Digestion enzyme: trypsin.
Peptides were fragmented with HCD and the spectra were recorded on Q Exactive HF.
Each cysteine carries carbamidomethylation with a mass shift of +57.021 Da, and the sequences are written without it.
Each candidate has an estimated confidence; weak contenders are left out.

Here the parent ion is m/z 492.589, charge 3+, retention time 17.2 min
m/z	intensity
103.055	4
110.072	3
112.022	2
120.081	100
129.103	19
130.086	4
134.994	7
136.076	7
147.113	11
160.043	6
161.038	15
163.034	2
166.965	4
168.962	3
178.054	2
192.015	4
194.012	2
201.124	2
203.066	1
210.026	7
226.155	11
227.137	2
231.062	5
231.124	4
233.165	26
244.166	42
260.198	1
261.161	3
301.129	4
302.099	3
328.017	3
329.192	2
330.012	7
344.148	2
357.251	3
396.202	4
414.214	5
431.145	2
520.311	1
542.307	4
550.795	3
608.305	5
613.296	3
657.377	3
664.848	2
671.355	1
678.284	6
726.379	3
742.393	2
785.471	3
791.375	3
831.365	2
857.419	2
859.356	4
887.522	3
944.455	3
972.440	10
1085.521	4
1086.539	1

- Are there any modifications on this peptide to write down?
  No.

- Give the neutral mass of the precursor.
  Taking the proton mass 1.00728 off the m/z and then multiplying by 3 gives 1474.745 Da.

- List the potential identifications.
  FLDDAEKHYLPK
Conf.: confident, 99%
Alternative assignments: none in contention

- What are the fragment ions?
  110.07: imm H, 120.08: imm F, 129.10: y1-H2O, 130.09: y1-NH3, 136.08: imm Y, 147.11: y1, 203.07: int DD-CO, 226.16: y2-H2O, 227.14: y2-NH3, 231.06: int DD, 233.17: a2, 244.17: y2, 261.16: b2, 301.13: int HY, 302.10: int DDA, 329.19: y5^2, 344.15: int LDD, 357.25: y3, 414.21: int HYL, 431.15: int DDAE, 520.31: y4, 542.31: int KHYL, 550.80: y9^2, 608.31: y10^2, 657.38: y5, 664.85: y11^2, 785.47: y6